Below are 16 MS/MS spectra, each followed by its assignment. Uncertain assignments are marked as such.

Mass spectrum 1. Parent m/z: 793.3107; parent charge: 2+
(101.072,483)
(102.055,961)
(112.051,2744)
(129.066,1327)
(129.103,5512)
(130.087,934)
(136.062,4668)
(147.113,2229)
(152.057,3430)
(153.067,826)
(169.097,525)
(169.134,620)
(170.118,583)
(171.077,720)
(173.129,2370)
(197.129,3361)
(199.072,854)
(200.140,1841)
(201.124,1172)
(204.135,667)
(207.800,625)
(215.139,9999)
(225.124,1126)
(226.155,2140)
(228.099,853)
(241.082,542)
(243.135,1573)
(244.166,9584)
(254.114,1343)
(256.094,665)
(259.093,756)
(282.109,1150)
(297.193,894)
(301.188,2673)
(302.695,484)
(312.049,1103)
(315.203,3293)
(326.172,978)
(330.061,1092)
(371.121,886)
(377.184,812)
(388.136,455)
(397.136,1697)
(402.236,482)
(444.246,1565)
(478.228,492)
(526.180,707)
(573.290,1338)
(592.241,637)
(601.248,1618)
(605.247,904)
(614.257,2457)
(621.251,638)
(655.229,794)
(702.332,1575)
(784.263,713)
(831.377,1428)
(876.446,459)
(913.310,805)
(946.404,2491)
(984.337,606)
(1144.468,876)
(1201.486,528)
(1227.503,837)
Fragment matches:
* 147.113 = y1 +K
* 244.166 = y2 +P
* 315.203 = y3 +A
* 444.246 = y4 +E
* 573.290 = y5 +E
* 702.332 = y6 +E
* 831.377 = y7 +E
* 946.404 = y8 +D
* 243.135 = b2 +EI
* 129.103 = y1-18
* 130.087 = y1-17
* 226.155 = y2-18
* 297.193 = y3-18
* 1144.468 = y10-98
* 225.124 = b2-18
* 326.172 = b3-18
* 102.055 = a1
* 215.139 = a2
* 388.136 = internal EEE
Proposed sequence: EITS[+79.9663]EDEEEEAPK
Confidence in the match: 70%
Competing matches: EIT[+79.9663]SEDEEEEAPK (prob. 25%)
These differ only in where the modification sits.

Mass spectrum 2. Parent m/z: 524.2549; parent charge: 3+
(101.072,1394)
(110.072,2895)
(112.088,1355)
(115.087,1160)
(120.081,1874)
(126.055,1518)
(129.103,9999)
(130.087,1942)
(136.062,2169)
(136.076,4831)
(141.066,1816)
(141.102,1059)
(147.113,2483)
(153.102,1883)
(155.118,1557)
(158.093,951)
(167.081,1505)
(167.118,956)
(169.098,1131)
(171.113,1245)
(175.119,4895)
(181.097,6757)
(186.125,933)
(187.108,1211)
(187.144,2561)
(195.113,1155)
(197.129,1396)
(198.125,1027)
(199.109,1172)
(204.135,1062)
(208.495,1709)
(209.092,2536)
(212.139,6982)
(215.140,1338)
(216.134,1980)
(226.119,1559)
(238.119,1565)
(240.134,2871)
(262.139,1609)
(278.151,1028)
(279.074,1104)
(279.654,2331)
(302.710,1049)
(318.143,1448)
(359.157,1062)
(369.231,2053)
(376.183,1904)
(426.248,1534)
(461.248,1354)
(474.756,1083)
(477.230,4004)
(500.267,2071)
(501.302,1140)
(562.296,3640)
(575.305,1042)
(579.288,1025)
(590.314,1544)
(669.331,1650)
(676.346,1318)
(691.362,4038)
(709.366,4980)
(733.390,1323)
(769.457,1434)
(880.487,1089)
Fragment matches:
* 147.113 = y1 +K
* 262.139 = y2 +D
* 376.183 = y3 +N
* 477.230 = y4 +T
* 590.314 = y5 +I
* 691.362 = y6 +T
* 129.103 = y1-18
* 130.087 = y1-17
* 359.157 = y3-17
* 141.066 = b2-98
* 669.331 = b7-98
* 101.072 = immonium Q
Proposed sequence: GT[+79.9663]GKTNQITITNDK
Confidence in the match: 60%
Competing matches: GTGKT[+79.9663]NQITITNDK (prob. 35%)
These differ only in where the modification sits.

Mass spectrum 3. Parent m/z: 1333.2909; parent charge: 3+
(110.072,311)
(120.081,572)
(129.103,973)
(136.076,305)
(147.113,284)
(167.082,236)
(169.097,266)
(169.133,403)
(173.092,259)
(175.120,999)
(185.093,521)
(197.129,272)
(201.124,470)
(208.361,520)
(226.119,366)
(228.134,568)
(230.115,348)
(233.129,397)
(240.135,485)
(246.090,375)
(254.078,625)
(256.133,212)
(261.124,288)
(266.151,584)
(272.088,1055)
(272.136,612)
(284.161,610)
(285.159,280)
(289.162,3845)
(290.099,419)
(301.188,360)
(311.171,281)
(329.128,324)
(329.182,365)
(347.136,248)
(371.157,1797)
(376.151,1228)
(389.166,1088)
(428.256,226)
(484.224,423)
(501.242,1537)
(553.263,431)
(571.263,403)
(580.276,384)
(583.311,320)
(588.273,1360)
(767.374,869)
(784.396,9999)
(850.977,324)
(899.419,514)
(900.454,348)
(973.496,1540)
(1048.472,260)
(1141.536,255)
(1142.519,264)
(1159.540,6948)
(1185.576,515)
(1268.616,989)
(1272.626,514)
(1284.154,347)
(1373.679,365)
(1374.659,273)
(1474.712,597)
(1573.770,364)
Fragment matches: no assignments
Proposed sequence: unassigned

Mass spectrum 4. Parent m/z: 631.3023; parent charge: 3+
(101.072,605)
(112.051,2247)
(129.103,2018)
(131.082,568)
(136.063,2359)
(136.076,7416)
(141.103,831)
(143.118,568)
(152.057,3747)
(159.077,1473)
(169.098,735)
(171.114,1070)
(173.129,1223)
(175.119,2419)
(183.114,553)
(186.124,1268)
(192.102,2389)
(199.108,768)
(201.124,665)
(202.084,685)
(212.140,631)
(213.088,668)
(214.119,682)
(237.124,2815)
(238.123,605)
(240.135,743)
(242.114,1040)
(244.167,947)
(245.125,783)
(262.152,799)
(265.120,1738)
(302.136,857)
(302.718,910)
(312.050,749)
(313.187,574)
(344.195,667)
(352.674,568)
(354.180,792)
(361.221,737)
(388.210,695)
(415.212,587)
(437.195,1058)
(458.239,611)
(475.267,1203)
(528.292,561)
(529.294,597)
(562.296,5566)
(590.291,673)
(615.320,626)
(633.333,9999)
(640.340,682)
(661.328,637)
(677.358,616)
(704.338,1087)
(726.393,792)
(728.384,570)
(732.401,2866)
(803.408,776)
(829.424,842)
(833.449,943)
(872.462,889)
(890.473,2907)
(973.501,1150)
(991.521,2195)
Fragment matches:
* 175.119 = y1 +R
* 262.152 = y2 +S
* 361.221 = y3 +V
* 475.267 = y4 +N
* 562.296 = y5 +S
* 633.333 = y6 +A
* 732.401 = y7 +V
* 833.449 = y8 +T
* 890.473 = y9 +G
* 991.521 = y10 +T
* 265.120 = b2 +YT
* 245.125 = y2-17
* 344.195 = y3-17
* 458.239 = y4-17
* 615.320 = y6-18
* 872.462 = y9-18
* 973.501 = y10-18
* 704.338 = b7-98
* 352.674 = b7-98^2
* 803.408 = b8-98
* 237.124 = a2
* 131.082 = internal TG-28
* 143.118 = internal VA-28
* 159.077 = internal TG
* 171.114 = internal VA
* 173.129 = internal VT-28
* 183.114 = internal VT-18
* 186.124 = internal GK
* 201.124 = internal VT
* 202.084 = internal SN
* 214.119 = internal NV
* 101.072 = immonium Q
* 136.076 = immonium Y
* 238.123 = a2 13C
Proposed sequence: YTGKGS[+79.9663]QVTGTVASNVSR
Confidence in the match: 98%
Matched intensity: 65%

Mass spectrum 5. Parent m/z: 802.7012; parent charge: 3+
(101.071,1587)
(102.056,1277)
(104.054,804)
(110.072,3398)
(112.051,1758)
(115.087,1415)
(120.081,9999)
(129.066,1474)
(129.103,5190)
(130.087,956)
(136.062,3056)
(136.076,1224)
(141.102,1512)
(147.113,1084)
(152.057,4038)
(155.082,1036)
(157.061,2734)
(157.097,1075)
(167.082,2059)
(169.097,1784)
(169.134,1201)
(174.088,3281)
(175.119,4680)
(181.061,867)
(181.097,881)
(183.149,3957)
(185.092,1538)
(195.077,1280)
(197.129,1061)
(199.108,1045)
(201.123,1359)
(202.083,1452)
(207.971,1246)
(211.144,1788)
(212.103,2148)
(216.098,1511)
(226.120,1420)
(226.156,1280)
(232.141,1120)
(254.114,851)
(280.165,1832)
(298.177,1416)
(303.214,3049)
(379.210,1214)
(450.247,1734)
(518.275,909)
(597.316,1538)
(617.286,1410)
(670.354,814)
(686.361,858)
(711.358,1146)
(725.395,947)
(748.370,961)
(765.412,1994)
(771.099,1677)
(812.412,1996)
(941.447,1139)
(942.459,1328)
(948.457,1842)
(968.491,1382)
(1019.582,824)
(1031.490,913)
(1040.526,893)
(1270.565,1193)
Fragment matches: no assignments
Proposed sequence: no reliable match

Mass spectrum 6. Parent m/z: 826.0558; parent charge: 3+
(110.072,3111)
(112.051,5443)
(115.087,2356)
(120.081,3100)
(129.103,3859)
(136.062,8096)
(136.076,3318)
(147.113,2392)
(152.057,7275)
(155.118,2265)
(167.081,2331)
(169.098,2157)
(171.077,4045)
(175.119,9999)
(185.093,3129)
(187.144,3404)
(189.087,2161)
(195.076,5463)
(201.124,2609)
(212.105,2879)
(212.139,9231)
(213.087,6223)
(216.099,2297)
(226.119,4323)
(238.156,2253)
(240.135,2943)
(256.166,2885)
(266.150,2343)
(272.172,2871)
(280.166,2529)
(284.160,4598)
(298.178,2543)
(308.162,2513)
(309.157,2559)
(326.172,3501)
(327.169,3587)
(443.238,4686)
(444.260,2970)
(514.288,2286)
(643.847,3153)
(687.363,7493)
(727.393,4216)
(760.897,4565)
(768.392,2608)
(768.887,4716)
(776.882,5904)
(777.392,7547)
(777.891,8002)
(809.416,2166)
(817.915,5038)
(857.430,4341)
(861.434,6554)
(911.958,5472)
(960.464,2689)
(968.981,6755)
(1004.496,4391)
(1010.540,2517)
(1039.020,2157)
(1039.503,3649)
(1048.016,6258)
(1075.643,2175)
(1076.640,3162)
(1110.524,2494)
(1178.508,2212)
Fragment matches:
* 175.119 = y1 +R
* 444.260 = y4 +PAT
* 514.288 = y10^2
* 643.847 = y13^2 +TAS
* 760.897 = y15^2 +FS
* 817.915 = y16^2 +N
* 861.434 = y17^2 +S
* 911.958 = y18^2 +T
* 968.981 = y19^2 +N
* 1004.496 = y20^2 +A
* 1048.016 = y21^2 +S
* 1010.540 = y10-17
* 960.464 = y19-17^2
* 1039.020 = y21-18^2
* 1039.503 = y21-17^2
* 171.077 = b2-98
* 284.160 = b3-98
* 327.169 = internal ASPA
* 120.081 = immonium F
Proposed sequence: TS[+79.9663]ISANTSNFSTASPATASRPATR
Confidence in the match: 50%
Competing matches: T[+79.9663]SISANTSNFSTASPATASRPATR (prob. 35%); TSIS[+79.9663]ANTSNFSTASPATASRPATR (prob. 15%)
These differ only in where the modification sits.

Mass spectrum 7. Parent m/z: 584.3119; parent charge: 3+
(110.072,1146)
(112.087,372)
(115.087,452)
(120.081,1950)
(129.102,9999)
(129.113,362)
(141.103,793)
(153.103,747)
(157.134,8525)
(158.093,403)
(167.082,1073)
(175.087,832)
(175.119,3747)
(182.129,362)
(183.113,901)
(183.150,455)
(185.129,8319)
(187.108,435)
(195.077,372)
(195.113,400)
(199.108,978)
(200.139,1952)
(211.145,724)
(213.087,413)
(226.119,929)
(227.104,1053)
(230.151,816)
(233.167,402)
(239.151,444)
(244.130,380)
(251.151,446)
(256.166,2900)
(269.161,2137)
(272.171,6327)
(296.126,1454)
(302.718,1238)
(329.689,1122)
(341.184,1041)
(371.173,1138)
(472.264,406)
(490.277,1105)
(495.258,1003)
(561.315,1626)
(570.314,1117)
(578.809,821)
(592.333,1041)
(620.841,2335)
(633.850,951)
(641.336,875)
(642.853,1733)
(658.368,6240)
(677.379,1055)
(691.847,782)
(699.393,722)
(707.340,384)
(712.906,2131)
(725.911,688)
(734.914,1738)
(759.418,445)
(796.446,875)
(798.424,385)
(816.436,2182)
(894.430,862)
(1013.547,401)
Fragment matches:
* 175.119 = y1 +R
* 272.171 = y2 +P
* 894.430 = y7
* 691.847 = y12^2
* 185.129 = b2 +AL
* 256.166 = b3 +A
* 158.093 = y1-17
* 699.393 = y6-98
* 796.446 = y7-98
* 592.333 = y11-98^2
* 642.853 = y12-98^2
* 734.914 = y14-98^2
* 157.134 = a2
* 199.108 = internal PT
* 230.151 = internal TK
* 112.087 = immonium R-17
* 129.113 = immonium R
Proposed sequence: ALALTSATKPTRTS[+79.9663]PR
Confidence in the match: 75%
Competing matches: ALALTS[+79.9663]ATKPTRTSPR (prob. 10%); ALALTSATKPTRT[+79.9663]SPR (prob. 5%)
These differ only in where the modification sits.

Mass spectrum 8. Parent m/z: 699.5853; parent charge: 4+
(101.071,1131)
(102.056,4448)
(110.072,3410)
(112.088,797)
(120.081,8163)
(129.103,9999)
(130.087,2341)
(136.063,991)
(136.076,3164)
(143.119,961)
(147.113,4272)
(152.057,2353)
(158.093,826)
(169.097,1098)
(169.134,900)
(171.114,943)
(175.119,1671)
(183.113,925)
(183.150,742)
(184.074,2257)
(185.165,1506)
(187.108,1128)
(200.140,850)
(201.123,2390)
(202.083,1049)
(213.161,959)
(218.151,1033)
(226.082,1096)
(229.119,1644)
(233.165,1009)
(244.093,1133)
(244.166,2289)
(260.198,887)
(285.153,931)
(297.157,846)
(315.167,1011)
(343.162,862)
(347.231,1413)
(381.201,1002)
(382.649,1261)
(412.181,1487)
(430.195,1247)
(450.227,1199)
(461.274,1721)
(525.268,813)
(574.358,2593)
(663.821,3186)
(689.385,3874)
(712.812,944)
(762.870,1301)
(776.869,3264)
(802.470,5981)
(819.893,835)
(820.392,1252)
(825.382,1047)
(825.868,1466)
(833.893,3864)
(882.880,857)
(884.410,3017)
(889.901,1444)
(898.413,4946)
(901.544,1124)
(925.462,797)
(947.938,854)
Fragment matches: no assignments
Proposed sequence: none found

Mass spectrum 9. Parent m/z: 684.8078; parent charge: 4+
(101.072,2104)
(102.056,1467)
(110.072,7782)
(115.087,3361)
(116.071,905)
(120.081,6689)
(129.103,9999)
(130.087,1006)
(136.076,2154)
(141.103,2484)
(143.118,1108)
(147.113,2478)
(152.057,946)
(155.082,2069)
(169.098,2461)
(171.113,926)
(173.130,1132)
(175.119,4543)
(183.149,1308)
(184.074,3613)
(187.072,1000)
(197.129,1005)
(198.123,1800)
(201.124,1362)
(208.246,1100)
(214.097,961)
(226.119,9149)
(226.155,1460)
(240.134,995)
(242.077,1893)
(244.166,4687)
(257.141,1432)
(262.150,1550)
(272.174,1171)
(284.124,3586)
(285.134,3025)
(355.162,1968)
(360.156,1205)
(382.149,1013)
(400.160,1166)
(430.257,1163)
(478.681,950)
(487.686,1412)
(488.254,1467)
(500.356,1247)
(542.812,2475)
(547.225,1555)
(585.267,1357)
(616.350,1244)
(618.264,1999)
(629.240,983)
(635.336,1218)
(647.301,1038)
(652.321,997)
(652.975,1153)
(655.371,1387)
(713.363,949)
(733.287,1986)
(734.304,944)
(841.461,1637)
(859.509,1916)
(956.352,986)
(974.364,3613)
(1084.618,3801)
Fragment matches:
* 147.113 = y1 +K
* 244.166 = y2 +P
* 500.356 = y4 +KK
* 859.509 = y7 +PFD
* 430.257 = y7^2
* 1084.618 = y10 +PGA
* 542.812 = y10^2
* 655.371 = y12^2 +PQ
* 285.134 = b2 +HF
* 400.160 = b3 +D
* 547.225 = b4 +F
* 618.264 = b5 +A
* 733.287 = b6 +D
* 129.103 = y1-18
* 130.087 = y1-17
* 226.155 = y2-18
* 382.149 = b3-18
* 974.364 = b9-98
* 487.686 = b9-98^2
* 629.240 = b12-98^2
* 257.141 = a2
* 226.119 = internal PGA
* 284.124 = internal DPA
* 355.162 = internal PADA
* 360.156 = internal PFD
* 488.254 = internal PFDK
* 585.267 = internal PGAPFD
* 616.350 = internal PFDKK
* 101.072 = immonium Q
* 110.072 = immonium H
* 120.081 = immonium F
Proposed sequence: HFDFADGS[+79.9663]DPADAPQPGAPFDKKPK selected as M+1
Confidence in the match: 99%
Matched intensity: 63%

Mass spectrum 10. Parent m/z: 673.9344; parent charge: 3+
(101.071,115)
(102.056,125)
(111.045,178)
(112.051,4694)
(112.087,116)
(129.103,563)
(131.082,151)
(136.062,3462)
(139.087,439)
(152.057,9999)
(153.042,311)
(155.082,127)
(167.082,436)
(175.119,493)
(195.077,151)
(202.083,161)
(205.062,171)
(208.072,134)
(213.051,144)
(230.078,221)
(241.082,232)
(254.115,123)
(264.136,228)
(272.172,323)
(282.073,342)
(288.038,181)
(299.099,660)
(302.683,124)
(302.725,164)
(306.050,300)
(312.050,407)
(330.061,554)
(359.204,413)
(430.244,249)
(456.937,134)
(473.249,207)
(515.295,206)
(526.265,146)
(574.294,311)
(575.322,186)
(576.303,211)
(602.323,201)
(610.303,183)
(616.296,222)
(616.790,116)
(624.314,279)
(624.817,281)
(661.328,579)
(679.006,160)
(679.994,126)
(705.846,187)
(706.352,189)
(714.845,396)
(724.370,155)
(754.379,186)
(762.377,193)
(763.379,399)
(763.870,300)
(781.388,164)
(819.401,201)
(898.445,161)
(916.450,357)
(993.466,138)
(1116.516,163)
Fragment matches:
* 175.119 = y1 +R
* 359.204 = y3 +PS
* 473.249 = y4 +N
* 574.294 = y5 +T
* 661.328 = y6 +S
* 762.377 = y7 +T
* 819.401 = y8 +G
* 916.450 = y9 +P
* 230.078 = b2 +ND
* 898.445 = y9-18
* 1116.516 = y11-98
* 714.845 = y14-98^2
* 763.379 = y15-98^2
* 213.051 = b2-17
* 299.099 = b3-98
* 202.083 = a2
* 112.087 = immonium R-17
* 763.870 = y15-98^2 13C
Proposed sequence: NDS[+79.9663]PPSKMS[+79.9663]PGTSTNPSR
Confidence in the match: 98%
Matched intensity: 16%

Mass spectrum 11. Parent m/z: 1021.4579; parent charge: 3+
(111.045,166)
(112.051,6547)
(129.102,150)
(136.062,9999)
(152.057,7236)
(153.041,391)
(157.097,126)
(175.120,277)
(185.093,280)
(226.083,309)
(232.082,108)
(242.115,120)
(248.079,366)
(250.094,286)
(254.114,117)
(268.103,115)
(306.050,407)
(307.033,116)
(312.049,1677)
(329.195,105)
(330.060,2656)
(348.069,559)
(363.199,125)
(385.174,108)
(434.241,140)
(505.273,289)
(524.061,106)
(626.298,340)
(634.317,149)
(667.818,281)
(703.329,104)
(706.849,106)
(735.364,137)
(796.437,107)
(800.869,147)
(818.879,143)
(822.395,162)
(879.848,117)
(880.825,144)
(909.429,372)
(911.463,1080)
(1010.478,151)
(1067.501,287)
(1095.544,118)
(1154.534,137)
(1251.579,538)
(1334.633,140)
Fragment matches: no assignments
Proposed sequence: unassigned

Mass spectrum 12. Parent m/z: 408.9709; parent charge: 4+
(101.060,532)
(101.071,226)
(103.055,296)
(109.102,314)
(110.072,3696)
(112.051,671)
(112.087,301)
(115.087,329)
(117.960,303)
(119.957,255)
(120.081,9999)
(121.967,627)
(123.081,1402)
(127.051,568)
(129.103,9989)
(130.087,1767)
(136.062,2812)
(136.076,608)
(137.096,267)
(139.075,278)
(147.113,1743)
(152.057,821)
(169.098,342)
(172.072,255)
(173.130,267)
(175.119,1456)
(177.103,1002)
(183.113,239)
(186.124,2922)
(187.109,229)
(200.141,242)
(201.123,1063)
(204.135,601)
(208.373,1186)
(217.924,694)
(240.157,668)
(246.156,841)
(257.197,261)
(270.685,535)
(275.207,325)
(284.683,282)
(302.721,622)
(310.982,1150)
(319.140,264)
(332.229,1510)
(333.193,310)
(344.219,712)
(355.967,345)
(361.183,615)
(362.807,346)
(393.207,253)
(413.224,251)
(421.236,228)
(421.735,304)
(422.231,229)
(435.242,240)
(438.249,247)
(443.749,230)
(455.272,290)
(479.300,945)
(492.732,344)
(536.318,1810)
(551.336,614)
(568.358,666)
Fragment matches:
* 147.113 = y1 +K
* 275.207 = y2 +K
* 332.229 = y3 +G
* 479.300 = y4 +F
* 536.318 = y5 +G
* 492.732 = b8^2
* 129.103 = y1-18
* 130.087 = y1-17
* 257.197 = y2-18
* 455.272 = b4-98
* 568.358 = b5-98
* 284.683 = b5-98^2
* 443.749 = b8-98^2
* 319.140 = internal FGN
* 333.193 = internal FGK
* 112.087 = immonium R-17
* 120.081 = immonium F
Proposed sequence: KRTS[+79.9663]IFGNLGFGKK
Confidence in the match: 65%
Competing matches: KRT[+79.9663]SIFGNLGFGKK (prob. 30%)
These differ only in where the modification sits.

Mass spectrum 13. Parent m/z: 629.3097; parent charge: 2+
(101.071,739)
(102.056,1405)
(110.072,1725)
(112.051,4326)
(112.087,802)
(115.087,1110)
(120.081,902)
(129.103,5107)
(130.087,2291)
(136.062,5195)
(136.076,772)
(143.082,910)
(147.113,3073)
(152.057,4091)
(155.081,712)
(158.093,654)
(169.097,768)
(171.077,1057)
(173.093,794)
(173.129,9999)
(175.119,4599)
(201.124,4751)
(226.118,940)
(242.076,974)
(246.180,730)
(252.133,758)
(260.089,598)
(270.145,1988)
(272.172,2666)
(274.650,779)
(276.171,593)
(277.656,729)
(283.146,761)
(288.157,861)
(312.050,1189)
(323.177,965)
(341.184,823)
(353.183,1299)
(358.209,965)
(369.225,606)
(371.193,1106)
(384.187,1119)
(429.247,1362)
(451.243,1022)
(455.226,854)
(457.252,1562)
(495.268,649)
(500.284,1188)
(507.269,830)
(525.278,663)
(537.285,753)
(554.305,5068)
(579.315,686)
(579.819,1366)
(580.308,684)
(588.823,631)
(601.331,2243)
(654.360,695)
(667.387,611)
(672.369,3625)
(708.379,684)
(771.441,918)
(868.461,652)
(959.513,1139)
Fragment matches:
* 147.113 = y1 +K
* 201.124 = b2 +SL
* 288.157 = b3 +S
* 129.103 = y1-18
* 130.087 = y1-17
* 358.209 = y4-98
* 429.247 = y5-98
* 500.284 = y6-98
* 601.331 = y7-98
* 672.369 = y8-98
* 771.441 = y9-98
* 959.513 = y11-98
* 270.145 = b3-18
* 371.193 = b4-18
* 173.129 = a2
* 580.308 = p-98^2
Proposed sequence: SLSTVATAAS[+79.9663]AAK
Confidence in the match: 95%
Matched intensity: 40%

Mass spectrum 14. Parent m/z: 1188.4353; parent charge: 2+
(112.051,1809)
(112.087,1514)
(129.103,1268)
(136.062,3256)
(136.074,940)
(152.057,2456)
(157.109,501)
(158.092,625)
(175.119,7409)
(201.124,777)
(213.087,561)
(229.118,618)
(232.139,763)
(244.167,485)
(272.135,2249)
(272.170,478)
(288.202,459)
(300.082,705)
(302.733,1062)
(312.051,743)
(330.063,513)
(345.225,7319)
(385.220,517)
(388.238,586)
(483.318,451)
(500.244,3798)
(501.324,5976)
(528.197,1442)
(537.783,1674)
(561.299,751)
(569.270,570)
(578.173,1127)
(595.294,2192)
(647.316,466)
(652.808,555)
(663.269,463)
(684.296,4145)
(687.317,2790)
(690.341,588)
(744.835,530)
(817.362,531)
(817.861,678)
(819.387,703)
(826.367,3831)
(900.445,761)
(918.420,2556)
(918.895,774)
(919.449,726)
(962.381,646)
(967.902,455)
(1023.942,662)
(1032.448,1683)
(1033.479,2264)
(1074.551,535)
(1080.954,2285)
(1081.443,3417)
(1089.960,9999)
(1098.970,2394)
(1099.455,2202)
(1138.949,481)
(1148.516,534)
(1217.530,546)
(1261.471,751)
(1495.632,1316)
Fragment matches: no assignments
Proposed sequence: no confident match

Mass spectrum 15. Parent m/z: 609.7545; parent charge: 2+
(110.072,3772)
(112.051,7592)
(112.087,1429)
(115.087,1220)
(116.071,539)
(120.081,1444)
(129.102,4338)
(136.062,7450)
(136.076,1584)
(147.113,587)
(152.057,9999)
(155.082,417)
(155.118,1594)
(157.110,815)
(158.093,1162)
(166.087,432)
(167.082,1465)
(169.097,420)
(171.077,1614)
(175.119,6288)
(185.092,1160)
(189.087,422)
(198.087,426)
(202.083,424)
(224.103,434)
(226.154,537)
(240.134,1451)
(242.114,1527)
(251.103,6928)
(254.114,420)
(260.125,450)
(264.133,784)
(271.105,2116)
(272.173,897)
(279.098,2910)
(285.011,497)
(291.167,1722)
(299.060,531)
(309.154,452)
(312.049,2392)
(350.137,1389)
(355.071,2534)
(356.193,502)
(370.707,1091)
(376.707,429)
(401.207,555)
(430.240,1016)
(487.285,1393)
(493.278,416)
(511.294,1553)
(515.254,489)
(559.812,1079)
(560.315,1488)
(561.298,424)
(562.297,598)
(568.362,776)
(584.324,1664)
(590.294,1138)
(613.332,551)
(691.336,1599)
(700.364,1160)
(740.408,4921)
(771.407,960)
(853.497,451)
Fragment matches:
* 147.113 = y1 +K
* 291.167 = y3 +SG
* 487.285 = y5 +PV
* 279.098 = b2 +DY
* 350.137 = b3 +A
* 129.102 = y1-18
* 613.332 = y7-18
* 700.364 = y8-98
* 771.407 = y9-98
* 251.103 = a2
* 136.076 = immonium Y
Proposed sequence: DYAAS[+79.9663]GSPVSGK
Confidence in the match: 50%
Competing matches: DYAASGS[+79.9663]PVSGK (prob. 45%)
These differ only in where the modification sits.

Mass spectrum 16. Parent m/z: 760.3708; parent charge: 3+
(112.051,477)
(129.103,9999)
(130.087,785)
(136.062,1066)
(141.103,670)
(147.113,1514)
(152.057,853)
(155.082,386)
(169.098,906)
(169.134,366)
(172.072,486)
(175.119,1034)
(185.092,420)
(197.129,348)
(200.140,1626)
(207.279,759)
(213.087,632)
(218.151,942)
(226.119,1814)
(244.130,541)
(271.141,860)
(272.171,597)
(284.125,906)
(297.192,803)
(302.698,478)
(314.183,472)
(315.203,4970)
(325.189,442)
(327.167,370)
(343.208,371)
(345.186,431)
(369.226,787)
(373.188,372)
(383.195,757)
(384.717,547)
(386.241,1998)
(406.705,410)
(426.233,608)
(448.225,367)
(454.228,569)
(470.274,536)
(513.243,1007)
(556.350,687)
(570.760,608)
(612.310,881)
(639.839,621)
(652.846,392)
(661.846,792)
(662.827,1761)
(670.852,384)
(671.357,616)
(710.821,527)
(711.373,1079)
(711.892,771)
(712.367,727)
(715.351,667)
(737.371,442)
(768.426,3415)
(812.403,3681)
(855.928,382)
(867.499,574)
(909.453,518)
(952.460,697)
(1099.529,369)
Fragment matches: no assignments
Proposed sequence: no peptide assigned

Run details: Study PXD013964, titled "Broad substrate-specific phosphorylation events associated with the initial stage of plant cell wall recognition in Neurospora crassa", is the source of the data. Taxonomy: Neurospora crassa. Measured on Q Exactive.